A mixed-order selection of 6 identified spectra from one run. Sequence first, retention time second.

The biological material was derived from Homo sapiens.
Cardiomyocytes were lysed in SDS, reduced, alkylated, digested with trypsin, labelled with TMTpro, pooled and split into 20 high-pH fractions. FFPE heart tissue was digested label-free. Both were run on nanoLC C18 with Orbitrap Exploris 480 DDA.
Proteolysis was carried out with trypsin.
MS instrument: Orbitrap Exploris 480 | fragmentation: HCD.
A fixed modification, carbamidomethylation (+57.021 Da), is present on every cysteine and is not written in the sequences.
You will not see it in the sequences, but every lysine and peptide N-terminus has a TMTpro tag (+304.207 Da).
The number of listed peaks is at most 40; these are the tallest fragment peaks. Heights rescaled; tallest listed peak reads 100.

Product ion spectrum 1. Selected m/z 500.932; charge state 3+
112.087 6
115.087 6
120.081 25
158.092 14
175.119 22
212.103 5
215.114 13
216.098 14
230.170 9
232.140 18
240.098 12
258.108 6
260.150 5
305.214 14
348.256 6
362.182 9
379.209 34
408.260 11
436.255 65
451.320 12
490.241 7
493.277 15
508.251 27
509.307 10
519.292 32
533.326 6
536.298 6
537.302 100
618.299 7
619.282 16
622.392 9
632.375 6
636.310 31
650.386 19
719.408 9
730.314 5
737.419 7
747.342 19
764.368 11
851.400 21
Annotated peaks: 175.119 is y1, 232.140 is y2, 379.209 is y3, 508.251 is y4, 636.310 is y5, 764.368 is y6, 851.400 is y7, 436.255 is b1, 537.302 is b2, 650.386 is b3, 737.419 is b4, 158.092 is y1-NH3, 215.114 is y2-NH3, 362.182 is y3-NH3, 490.241 is y4-H2O, 618.299 is y5-H2O, 619.282 is y5-NH3, 747.342 is y6-NH3, 519.292 is b2-H2O, 632.375 is b3-H2O, 719.408 is b4-H2O, 408.260 is a1, 509.307 is a2, 622.392 is a3, 216.098 is internal-SQ, 240.098 is internal-QE-H2O, 258.108 is internal-QE, 112.087 is Imm-R-NH3, 120.081 is Imm-F, 305.214 is tag ion
Putative peptide: MTISQQEFGR
Confidence in the match: secure
Eluted at 80.2 min

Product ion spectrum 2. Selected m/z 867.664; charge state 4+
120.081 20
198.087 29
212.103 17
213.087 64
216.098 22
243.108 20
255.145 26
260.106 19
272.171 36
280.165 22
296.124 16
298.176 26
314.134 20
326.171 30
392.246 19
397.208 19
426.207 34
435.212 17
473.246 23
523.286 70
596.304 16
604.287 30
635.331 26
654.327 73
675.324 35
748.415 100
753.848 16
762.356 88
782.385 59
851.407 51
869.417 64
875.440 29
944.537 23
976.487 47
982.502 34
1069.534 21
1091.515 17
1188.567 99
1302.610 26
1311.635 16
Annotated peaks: 272.171 is y2, 473.246 is y4, 604.287 is y5, 675.324 is y6, 762.356 is y7, 875.440 is y8, 976.487 is y9, 1091.515 is y10, 1188.567 is y11, 1302.610 is y12, 392.246 is b1, 523.286 is b2, 654.327 is b3, 782.385 is b4, 869.417 is b5, 982.502 is b6, 1069.534 is b7, 1311.635 is b9, 255.145 is y2-NH3, 851.407 is b5-H2O, 198.087 is internal-QS-H2O, 212.103 is internal-NP, 213.087 is internal-PD, 216.098 is internal-QS, 243.108 is internal-QN, 260.106 is internal-MQ, 296.124 is internal-PDT-H2O, 314.134 is internal-PDT, 326.171 is internal-PDL, 397.208 is internal-PDLA, 596.304 is internal-PDLAAQ
Putative peptide: SMMQSLSQNPDLAAQMQNPDTLSAMSNPR
Confidence in the match: secure
Eluted at 109.9 min

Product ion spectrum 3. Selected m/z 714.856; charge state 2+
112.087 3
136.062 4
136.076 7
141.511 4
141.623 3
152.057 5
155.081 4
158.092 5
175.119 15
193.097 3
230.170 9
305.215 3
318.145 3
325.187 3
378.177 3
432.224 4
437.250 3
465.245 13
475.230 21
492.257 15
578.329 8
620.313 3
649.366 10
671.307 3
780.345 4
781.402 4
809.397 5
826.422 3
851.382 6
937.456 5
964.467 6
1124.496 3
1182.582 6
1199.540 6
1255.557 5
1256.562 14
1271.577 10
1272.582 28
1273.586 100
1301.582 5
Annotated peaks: 175.119 is y1, 492.257 is y4, 620.313 is y5, 780.345 is y6, 851.382 is y7, 964.467 is y8, 465.245 is b1, 578.329 is b2, 649.366 is b3, 809.397 is b4, 937.456 is b5, 158.092 is y1-NH3, 378.177 is y3-NH3, 475.230 is y4-NH3, 437.250 is a1, 781.402 is a4, 318.145 is internal-PGY, 112.087 is Imm-R-NH3, 136.076 is Imm-Y, 305.215 is tag ion
Putative peptide: CIACQPGYR
Confidence in the match: secure
Eluted at 61.0 min

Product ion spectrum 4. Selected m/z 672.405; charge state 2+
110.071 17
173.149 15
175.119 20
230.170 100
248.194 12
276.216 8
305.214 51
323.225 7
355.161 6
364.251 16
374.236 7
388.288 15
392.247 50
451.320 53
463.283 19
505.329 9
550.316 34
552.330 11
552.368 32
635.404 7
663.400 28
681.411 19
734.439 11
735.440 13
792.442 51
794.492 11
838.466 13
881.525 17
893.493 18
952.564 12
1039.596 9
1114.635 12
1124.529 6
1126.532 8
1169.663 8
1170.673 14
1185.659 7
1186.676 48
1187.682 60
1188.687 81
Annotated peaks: 451.320 is y1, 552.368 is y2, 681.411 is y3, 794.492 is y4, 881.525 is y5, 952.564 is y6, 392.247 is b1, 463.283 is b2, 550.316 is b3, 663.400 is b4, 792.442 is b5, 893.493 is b6, 364.251 is a1, 635.404 is a4, 305.214 is tag ion
Putative peptide: SASLETK
Confidence in the match: secure
Eluted at 65.2 min

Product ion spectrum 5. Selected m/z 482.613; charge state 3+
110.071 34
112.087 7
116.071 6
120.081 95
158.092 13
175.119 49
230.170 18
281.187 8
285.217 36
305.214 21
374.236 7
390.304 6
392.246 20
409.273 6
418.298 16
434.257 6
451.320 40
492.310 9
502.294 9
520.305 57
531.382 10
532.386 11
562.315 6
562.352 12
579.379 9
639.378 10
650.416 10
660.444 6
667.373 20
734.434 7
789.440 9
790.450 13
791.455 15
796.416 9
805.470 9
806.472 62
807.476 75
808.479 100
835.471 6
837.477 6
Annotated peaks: 451.320 is y1, 579.379 is y2, 650.416 is y3, 392.246 is b1, 520.305 is b2, 667.373 is b3, 796.416 is b4, 562.352 is y2-NH3, 502.294 is b2-H2O, 492.310 is a2, 639.378 is a3, 120.081 is Imm-F, 305.214 is tag ion
Putative peptide: SQFEAQK
Confidence in the match: secure
Eluted at 65.8 min

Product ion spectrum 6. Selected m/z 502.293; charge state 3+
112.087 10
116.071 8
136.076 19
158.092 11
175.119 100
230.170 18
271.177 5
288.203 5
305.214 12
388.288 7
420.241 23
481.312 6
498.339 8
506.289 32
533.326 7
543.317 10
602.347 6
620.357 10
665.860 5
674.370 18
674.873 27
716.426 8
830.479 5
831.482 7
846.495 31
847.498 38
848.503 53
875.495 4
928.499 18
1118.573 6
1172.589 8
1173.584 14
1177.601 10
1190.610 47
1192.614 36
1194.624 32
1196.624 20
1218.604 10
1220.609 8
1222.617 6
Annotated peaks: 175.119 is y1, 543.317 is y6(2+), 420.241 is b1, 533.326 is b2, 620.357 is b3, 158.092 is y1-NH3, 602.347 is b3-H2O, 112.087 is Imm-R-NH3, 136.076 is Imm-Y, 305.214 is tag ion
Putative peptide: DLSYKDR
Confidence in the match: probable
Eluted at 62.8 min